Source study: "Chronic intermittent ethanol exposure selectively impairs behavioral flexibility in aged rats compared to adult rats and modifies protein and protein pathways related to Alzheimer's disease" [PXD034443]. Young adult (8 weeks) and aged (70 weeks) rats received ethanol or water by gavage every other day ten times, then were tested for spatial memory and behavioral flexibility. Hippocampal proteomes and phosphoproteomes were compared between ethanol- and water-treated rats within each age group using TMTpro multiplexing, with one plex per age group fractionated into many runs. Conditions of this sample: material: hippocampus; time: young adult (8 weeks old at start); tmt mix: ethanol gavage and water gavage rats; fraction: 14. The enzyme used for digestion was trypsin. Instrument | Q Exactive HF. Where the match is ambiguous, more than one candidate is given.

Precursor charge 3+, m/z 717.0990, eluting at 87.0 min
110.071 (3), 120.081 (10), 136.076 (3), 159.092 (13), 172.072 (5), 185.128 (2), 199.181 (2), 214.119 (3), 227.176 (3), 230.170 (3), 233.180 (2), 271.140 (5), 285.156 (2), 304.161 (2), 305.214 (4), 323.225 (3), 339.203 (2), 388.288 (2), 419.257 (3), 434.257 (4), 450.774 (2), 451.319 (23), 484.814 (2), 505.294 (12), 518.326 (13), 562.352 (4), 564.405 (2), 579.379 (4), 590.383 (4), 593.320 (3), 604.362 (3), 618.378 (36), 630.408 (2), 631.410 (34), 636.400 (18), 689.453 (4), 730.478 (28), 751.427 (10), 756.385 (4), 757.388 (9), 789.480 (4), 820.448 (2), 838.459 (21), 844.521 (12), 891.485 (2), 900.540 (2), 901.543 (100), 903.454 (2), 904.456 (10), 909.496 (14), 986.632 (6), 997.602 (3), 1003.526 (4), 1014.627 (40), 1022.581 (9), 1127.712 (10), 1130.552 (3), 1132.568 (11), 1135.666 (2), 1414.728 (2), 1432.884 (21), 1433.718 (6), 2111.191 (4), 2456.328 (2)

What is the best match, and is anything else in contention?
(tmtpro)-NVIVNGLILASDGQK(tmtpro)
Probability correct: 0.99

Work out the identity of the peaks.
int. NG (172.072) | int. LA (185.128) | int. LI-CO (199.181) | int. VN (214.119) | int. LI (227.176) | int. VNG (271.140) | int. NGL (285.156) | whole tag (305.214) | b1 (419.257) | y1 (451.319) | b2 (518.326) | y2-NH3 (562.352) | y2 (579.379) | b3 (631.410) | y3 (636.400) | b4 (730.478) | y4 (751.427) | y5-H2O (820.448) | y5 (838.459) | b5 (844.521) | y6-H2O (891.485) | b6 (901.543) | y6 (909.496) | a7 (986.632) | b7-NH3 (997.602) | b7 (1014.627) | y7 (1022.581) | b8 (1127.712) | y8 (1135.666)

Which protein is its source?
Isoleucine--tRNA ligase, cytoplasmic (Iars1, F1LS86), residues 586 to 600.

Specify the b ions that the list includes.
b1, b2, b3, b4, b5, b6, b7 and b8.

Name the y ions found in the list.
y1, y2, y3, y4, y5, y6, y7 and y8.

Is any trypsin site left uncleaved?
No missed cleavages.